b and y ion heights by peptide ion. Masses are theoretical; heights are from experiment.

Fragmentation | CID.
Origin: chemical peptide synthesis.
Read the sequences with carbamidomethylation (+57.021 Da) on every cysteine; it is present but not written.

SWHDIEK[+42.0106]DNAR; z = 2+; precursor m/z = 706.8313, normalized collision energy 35
570.276:10000 y9²⁺
1002.485:3301 y8
774.374:2000 y6
887.458:1600 y7
526.204:1200 b4
645.331:1100 y5
639.289:900 b5
360.199:800 y3
411.178:700 b3
768.331:700 b6
1053.464:700 b8
475.226:500 y4
1139.544:500 y9
663.315:400 y10²⁺
938.437:300 b7
246.156:200 y2
527.235:200 b8²⁺
1167.506:100 b9
1238.544:100 b10

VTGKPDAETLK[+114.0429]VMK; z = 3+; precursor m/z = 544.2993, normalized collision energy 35
715.887:10000 y12²⁺
742.893:5098 b13²⁺
766.411:4700 y13²⁺
619.360:4299 y4
627.838:3799 b11²⁺
506.769:3501 b10²⁺
517.289:3000 y8²⁺
377.222:2300 y3
732.444:2200 y5
598.320:2100 b6
677.372:2100 b12²⁺
417.249:2000 y6²⁺
798.399:1700 b8
833.491:1500 y6
201.123:1200 b2
450.227:1200 b9²⁺
278.153:1000 y2
366.725:1000 y5²⁺
623.329:1000 y10²⁺
899.447:1000 b9
1012.531:1000 b10
669.357:800 b7
386.240:700 b4
687.376:600 y11²⁺
399.703:500 b8²⁺
481.771:300 y7²⁺
483.293:300 b5
299.663:100 b6²⁺
310.183:100 y4²⁺
335.182:100 b7²⁺
1245.651:100 y10

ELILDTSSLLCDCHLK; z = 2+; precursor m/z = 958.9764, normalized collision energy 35
1448.651:10000 y12
781.371:6045 y13²⁺
837.913:5581 y14²⁺
557.286:4187 y4
859.441:3953 b8
1561.735:3721 y13
469.302:3022 b4
672.313:2791 y5
356.218:2325 b3
667.316:2325 y11²⁺
724.829:2325 y12²⁺
829.382:2094 b14²⁺
894.455:2094 y15²⁺
945.428:2094 y7
772.409:1628 b7
885.924:1628 b15²⁺
1085.609:1628 b10
1360.667:1395 b12
1657.756:1395 b14
1770.840:1395 b15
573.276:930 y9²⁺
616.792:930 y10²⁺
1145.544:930 y9
832.344:698 y6
1674.819:698 y14
1058.512:465 y8
1232.576:465 y10
1787.903:233 y15

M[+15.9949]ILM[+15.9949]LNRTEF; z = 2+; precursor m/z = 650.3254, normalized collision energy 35
567.786:10000 b9²⁺
576.808:8398 y9²⁺
1039.524:2400 y8
926.440:2200 y7
904.474:1600 b7
521.246:1500 b4
666.321:1500 y5
503.265:1400 b8²⁺
779.405:1400 y6
1005.522:1400 b8
374.211:1300 b3
552.278:1100 y4
634.330:1000 b5
261.127:800 b2
520.266:800 y8²⁺
452.741:700 b7²⁺
1134.565:600 b9
748.373:500 b6
396.177:400 y3
1152.608:400 y9
295.129:200 y2
390.206:200 y6²⁺
463.724:200 y7²⁺
333.664:100 y5²⁺

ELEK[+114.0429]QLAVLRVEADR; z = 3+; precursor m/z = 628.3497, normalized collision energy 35
571.338:10000 y10²⁺
479.277:8999 y8²⁺
514.796:8999 y9²⁺
635.367:7100 y11²⁺
429.743:5898 y7²⁺
756.436:4800 y12²⁺
820.958:3401 y13²⁺
373.201:2600 y6²⁺
855.457:2000 b6
589.294:1400 y5
372.177:1100 b3
614.314:1100 b4
742.373:900 b5
361.183:600 y3
371.690:600 b5²⁺
761.933:600 b12²⁺
490.226:500 y4
877.500:500 y14²⁺
569.827:400 b9²⁺
243.134:300 b2
797.452:300 b13²⁺
926.494:300 b7
463.751:200 b7²⁺
513.285:200 b8²⁺
697.412:200 b11²⁺
1025.563:200 b8
175.119:100 y1
647.878:100 b10²⁺
745.395:100 y6
957.548:100 y8

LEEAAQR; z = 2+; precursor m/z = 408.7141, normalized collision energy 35
574.294:10000 y5
243.134:5200 b2
445.252:1700 y4
374.215:1100 y3
372.177:1000 b3
443.214:600 b4
703.337:600 y6
175.119:400 y1
303.178:400 y2
352.172:200 y6²⁺
514.251:200 b5
642.309:200 b6

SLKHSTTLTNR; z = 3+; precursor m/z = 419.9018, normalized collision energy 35
390.210:10000 y3
503.294:6113 y4
604.341:6113 y5
529.291:5000 y9²⁺
378.206:4443 b7²⁺
434.748:2778 b8²⁺
201.123:2222 b2
327.682:2222 b6²⁺
465.244:2222 y8²⁺
289.162:1111 y2
466.277:1111 b4
252.150:555 y4²⁺
277.158:555 b5²⁺
302.674:555 y5²⁺
353.198:555 y6²⁺
485.272:555 b9²⁺
585.833:555 y10²⁺
654.357:555 b6